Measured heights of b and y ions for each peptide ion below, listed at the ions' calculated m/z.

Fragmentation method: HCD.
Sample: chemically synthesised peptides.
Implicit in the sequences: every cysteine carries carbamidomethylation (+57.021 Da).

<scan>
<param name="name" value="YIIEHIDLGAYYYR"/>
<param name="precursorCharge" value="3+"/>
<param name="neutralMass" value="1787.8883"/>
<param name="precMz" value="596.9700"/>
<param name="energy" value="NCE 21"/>
<mz>175.119 277.155 332.658 338.182 368.177 396.687 442.729 453.229 499.271 501.246 527.782 563.301 635.814 664.309 700.336 735.346 756.878 792.367 813.420 884.451 905.452 997.535 1020.479 1054.557 1125.594</mz>
<I>1.0 20.6 10.5 5.1 1.5 1.9 5.3 2.1 2.3 18.3 4.8 7.4 6.4 23.5 6.6 7.0 100.0 15.8 8.9 8.6 1.8 5.3 4.2 6.8 10.5</I>
<label>"y(1)+" "b(2)+" "y(4)++" "y(2)+" "y(5)++" "y(6)++" "b(7)++" "y(7)++" "b(8)++" "y(3)+" "b(9)++" "b(10)++" "y(10)++" "y(4)+" "y(11)++" "y(5)+" "y(12)++" "y(6)+" "y(13)++" "b(7)+" "y(7)+" "b(8)+" "y(8)+" "b(9)+" "b(10)+"</label>
</scan>

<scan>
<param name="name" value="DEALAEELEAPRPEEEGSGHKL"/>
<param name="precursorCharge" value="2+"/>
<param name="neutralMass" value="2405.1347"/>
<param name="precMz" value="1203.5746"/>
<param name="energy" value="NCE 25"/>
<mz>245.077 260.197 316.114 397.256 429.198 454.277 500.235 598.331 629.278 703.855 727.373 758.320 824.918 856.416 871.404 889.439 953.961 989.479 1000.447 1046.021 1071.484 1073.980 1081.540 1082.511 1138.027 1146.061 1324.638 1335.665 1406.702</mz>
<I>0.9 4.0 4.5 3.0 3.8 2.4 3.7 9.8 3.6 1.1 4.6 7.8 4.8 3.9 5.2 10.7 4.2 7.8 8.4 6.3 5.5 20.1 13.6 3.7 100.0 30.6 2.4 7.2 5.9</I>
<label>"b(2)+" "y(2)+" "b(3)+" "y(3)+" "b(4)+" "y(4)+" "b(5)+" "y(6)+" "b(6)+" "y(13)++" "y(7)+" "b(7)+" "y(15)++" "y(8)+" "b(8)+" "y(16)++" "y(17)++" "y(18)++" "b(9)+" "y(19)++" "b(10)+" "b(20)++" "y(20)++" "y(10)+" "b(21)++" "y(21)++" "b(12)+" "y(12)+" "y(13)+"</label>
</scan>

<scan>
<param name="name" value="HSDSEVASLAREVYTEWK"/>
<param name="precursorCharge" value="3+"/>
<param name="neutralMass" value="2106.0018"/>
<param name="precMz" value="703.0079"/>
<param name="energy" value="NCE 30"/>
<mz>147.113 225.098 333.192 340.125 556.200 563.282 577.283 641.805 691.339 772.871 776.412 823.394 884.449 887.916 941.963 980.955 985.479</mz>
<I>33.4 41.3 70.7 5.3 4.4 4.2 2.4 3.7 36.7 16.0 10.9 22.0 24.3 81.6 50.6 8.8 100.0</I>
<label>"y(1)+" "b(2)+" "y(2)+" "b(3)+" "b(5)+" "y(4)+" "b(11)++" "b(12)++" "b(13)++" "b(14)++" "y(13)++" "b(15)++" "y(15)++" "b(16)++" "y(16)++" "b(17)++" "y(17)++"</label>
</scan>

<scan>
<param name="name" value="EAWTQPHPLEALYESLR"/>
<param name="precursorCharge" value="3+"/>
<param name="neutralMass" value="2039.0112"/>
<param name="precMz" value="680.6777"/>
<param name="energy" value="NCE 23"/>
<mz>175.119 201.087 288.203 334.174 375.235 387.166 390.716 488.214 504.278 530.764 595.824 616.273 664.354 667.341 687.346 712.880 776.910 780.425 827.433 851.462 920.473 955.992 980.505 1190.642</mz>
<I>0.9 7.9 0.7 4.6 4.5 4.3 0.9 3.3 12.3 1.1 5.7 3.1 12.0 23.7 1.1 100.0 27.9 5.2 61.4 4.3 35.2 3.3 3.1 12.6</I>
<label>"y(1)+" "b(2)+" "y(2)+" "y(5)++" "y(3)+" "b(3)+" "y(6)++" "b(4)+" "y(4)+" "b(9)++" "y(10)++" "b(5)+" "y(11)++" "y(5)+" "b(12)++" "y(12)++" "y(13)++" "y(6)+" "y(14)++" "y(7)+" "y(15)++" "y(16)++" "y(8)+" "y(10)+"</label>
</scan>

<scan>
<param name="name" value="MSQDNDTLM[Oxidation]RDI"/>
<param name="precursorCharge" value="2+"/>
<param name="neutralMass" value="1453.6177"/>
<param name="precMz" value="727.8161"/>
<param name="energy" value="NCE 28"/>
<mz>132.102 219.080 247.129 347.138 403.230 462.165 550.265 576.208 604.755 618.780 662.296 663.349 691.235 764.397 792.283 879.424 905.367 993.467 1052.402 1108.494 1236.552 1323.584</mz>
<I>2.1 22.1 4.6 8.0 62.1 16.5 63.8 7.3 3.0 26.7 35.4 39.2 9.0 58.7 3.8 42.9 3.7 54.7 3.4 100.0 24.5 29.8</I>
<label>"y(1)+" "b(2)+" "y(2)+" "b(3)+" "y(3)+" "b(4)+" "y(4)+" "b(5)+" "b(10)++" "y(10)++" "y(11)++" "y(5)+" "b(6)+" "y(6)+" "b(7)+" "y(7)+" "b(8)+" "y(8)+" "b(9)+" "y(9)+" "y(10)+" "y(11)+"</label>
</scan>